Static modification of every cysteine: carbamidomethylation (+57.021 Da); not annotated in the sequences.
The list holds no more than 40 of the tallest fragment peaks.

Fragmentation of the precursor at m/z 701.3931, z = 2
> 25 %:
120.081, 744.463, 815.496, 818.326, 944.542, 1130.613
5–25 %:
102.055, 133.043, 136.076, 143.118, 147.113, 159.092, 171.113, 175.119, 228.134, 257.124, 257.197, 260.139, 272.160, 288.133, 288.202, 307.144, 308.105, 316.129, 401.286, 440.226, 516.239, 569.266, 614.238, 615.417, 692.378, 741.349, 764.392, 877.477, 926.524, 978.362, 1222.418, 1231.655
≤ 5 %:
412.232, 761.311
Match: GLTWEAETLILR (prob. 0.99)
Mods: none; Molecular formula: C64H104N16O19; Bond coverage: 9 of 11; Source protein: Dynein regulatory complex subunit 4 (Gas8, Q8MT08); Location: 323-334; Observed mass: 1400.772 Da; Order taken from the database: G1-L2, T8-L9
Fragment ions: 175.119 [y1]; 288.202 [y2]; 401.286 [y3]; 615.417 [y5]; 744.463 [y6]; 815.496 [y7]; 944.542 [y8]; 1130.613 [y9]; 1231.655 [y10]; 171.113 [b2]; 272.160 [b3]; 926.524 [y8-H2O]; 440.226 [b4-H2O]; 569.266 [b5-H2O]; 143.118 [a2]; 692.378 [precursor-H2O++]; 260.139 [int TW-CO]; 288.133 [int TW]; 316.129 [int WE]; 102.055 [immonium E]; 159.092 [immonium W]
Apparently also in the isolation window: KILDM(+15.99)FIDECGFCFCK/3 at m/z 700.31, with 147.113 [y1]; 307.144 [y2]; 614.238 [y4]; 761.311 [y5]; 818.326 [y6]; 978.362 [y7]

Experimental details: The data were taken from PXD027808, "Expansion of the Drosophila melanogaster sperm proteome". Sample source (organism): Drosophila melanogaster. Sample conditions: strain: w1118; material: sperm from seminal vesicles; time: 7 days old; medium: cornmeal medium. Digestion protease: trypsin. Which instrument? Q Exactive.